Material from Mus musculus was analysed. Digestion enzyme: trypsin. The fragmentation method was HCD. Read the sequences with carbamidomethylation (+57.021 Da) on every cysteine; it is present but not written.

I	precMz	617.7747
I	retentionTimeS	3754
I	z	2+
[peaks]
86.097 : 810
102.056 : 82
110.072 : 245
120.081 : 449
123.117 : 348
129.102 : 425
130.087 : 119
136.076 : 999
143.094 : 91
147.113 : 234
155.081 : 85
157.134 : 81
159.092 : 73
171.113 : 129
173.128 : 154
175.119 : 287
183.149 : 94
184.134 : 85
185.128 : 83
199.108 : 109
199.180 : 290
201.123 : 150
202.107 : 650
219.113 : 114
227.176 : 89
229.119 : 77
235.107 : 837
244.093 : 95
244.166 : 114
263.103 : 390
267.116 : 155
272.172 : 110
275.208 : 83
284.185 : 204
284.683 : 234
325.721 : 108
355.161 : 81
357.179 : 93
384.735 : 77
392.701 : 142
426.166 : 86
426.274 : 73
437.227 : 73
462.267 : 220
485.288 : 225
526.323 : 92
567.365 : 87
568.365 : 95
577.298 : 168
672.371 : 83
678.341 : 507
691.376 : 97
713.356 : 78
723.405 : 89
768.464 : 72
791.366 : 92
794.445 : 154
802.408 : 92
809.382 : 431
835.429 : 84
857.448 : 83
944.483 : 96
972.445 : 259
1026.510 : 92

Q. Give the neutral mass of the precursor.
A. First m/z − 1.00728, then × 2: 1233.535 Da.

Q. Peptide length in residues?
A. 10 residues.

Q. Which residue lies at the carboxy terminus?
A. That is arginine (R).

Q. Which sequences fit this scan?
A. DFYMTDSISR
Conf.: high

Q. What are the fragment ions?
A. y1 = 175.119; y4 = 462.267; y5 = 577.298; y6 = 678.341; y7 = 809.382; y8 = 972.445; b2 = 263.103; b3 = 426.166; y7-H2O = 791.366; a2 = 235.107; int. SI-CO = 173.128; int. SI = 201.123; imm(L/I) = 86.097; imm(F) = 120.081; imm(Y) = 136.076